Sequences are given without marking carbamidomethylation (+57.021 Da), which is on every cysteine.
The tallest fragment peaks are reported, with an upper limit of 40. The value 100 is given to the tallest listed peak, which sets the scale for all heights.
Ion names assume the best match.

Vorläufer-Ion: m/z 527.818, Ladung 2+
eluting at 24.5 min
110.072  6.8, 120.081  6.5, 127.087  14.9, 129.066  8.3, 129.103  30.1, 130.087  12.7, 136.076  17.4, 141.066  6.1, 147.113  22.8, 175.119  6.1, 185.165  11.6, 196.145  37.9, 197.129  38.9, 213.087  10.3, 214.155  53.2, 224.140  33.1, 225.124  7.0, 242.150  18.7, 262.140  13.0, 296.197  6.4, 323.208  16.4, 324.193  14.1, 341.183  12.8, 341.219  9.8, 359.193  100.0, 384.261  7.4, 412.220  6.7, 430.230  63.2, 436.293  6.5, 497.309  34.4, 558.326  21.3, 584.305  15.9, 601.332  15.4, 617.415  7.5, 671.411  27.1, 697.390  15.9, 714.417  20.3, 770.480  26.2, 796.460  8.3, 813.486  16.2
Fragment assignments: y1-18 = 129.103; y1-17 = 130.087; y1 = 147.113; int PD = 213.087; a2 = 214.155; b2-18 = 224.140; b2-17 = 225.124; b2 = 242.150; y2 = 262.140; b3-18 = 323.208; b3-17 = 324.193; y3-18 = 341.183; b3 = 341.219; y3 = 359.193; int VLK(carb) = 384.261; y4-18 = 412.220; y4 = 430.230; b4-18 = 436.293; y5-17 = 584.305; y5 = 601.332; y6-17 = 697.390; y6 = 714.417; y7-17 = 796.460; y7 = 813.486
Peptide matches:
#1 QLVLK(carb)APDK (0.99)
Theoretical neutral mass: 1053.6182 Da | Precursor neutral mass: 1053.621 Da

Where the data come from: Sample source (organism): Homo sapiens. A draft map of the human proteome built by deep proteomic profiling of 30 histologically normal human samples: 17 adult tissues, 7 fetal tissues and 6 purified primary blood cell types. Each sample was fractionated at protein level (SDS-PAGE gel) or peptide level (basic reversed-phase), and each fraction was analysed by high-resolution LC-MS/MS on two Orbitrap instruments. Conditions of this sample: clinical group: histologically normal; time: adult; material: adrenal gland; extract: SDS-PAGE gel protein fractionation; method: gel fractionation, LTQ Orbitrap Velos; fraction: 09. The digesting enzyme was trypsin. Fragmentation technique: HCD.